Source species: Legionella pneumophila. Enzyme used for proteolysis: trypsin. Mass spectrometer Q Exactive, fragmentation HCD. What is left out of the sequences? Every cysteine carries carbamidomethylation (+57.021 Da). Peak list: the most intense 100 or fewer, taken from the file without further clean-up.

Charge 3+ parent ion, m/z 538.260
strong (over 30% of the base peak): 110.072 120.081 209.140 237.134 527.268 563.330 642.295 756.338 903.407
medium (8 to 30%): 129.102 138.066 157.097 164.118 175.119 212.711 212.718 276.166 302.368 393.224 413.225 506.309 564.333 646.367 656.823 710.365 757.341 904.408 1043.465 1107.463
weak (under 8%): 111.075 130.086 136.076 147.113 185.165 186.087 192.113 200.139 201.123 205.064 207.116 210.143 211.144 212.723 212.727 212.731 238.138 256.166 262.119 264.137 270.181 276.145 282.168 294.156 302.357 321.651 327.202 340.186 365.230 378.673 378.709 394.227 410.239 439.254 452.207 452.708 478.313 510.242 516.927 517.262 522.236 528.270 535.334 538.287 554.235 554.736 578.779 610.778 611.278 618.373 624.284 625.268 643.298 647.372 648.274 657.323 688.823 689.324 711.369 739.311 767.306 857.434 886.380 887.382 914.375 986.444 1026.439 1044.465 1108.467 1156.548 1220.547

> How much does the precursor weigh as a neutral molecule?
The expression (m/z − 1.00728) × 3 evaluates to 1611.758 Da.

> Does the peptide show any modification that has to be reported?
Yes, it carries oxidation on M7.

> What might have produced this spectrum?
HVGVLGM[Oxidation]FNDNHTR
Est. probability: 99%

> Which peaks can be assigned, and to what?
mz,ion
110.072,immonium H
209.140,a(2)
237.134,b(2)
120.081,immonium F
563.330,b(6)
756.338,y(6)
642.295,y(5)
527.268,y(4)
903.407,y(7)
393.224,b(4)
276.166,y(2)
710.365,b(7)
1043.465,y(9)-CH4SO
129.102,internal-VG-CO
175.119,y(1)
413.225,y(3)
564.333,b(6) isotope
757.341,y(6) isotope
904.408,y(7) isotope
506.309,b(5)
157.097,internal-VG
646.367,b(7)-CH4SO
1107.463,y(9)
656.823,y(12)-CH4SO^2
578.779,y(10)-CH4SO^2
210.143,a(2) isotope
739.311,y(6)-NH3
643.298,y(5) isotope
256.166,internal-VGV
264.137,y(4)^2
886.380,y(7)-NH3
522.236,y(9)-CH4SO^2
1044.465,y(9)-CH4SO isotope
554.235,y(9)^2
205.064,internal-GM[Oxidation]
711.369,b(7) isotope
610.778,y(10)^2
657.323,y(12)-CH4SO^2 isotope
535.334,a(6)
294.156,b(3)
365.230,a(4)
321.651,y(5)^2
528.270,y(4) isotope
1156.548,y(10)-CH4SO
276.145,b(3)-H2O
986.444,y(8)-CH4SO
262.119,internal-FN
238.138,b(2) isotope
452.207,y(7)^2
554.736,y(9)^2 isotope
516.927,prec-CH4SO^3
394.227,b(4) isotope
478.313,a(5)
625.268,y(5)-NH3
378.673,y(6)^2
857.434,b(8)
1108.467,y(9) isotope
282.168,b(6)^2
624.284,y(5)-H2O
1220.547,y(10)
688.823,y(12)^2
327.202,internal-GVLG
647.372,b(7)-CH4SO isotope
510.242,y(4)-NH3
517.262,prec-CH4SO^3 isotope
689.324,y(12)^2 isotope
611.278,y(10)^2 isotope
111.075,immonium H isotope
207.116,y(3)^2
270.181,internal-GVL
887.382,y(7)-NH3 isotope
452.708,y(7)^2 isotope

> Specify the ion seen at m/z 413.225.
Peak m/z 413.225 -> y(3): the last 3 residues (HTR), charge 1+.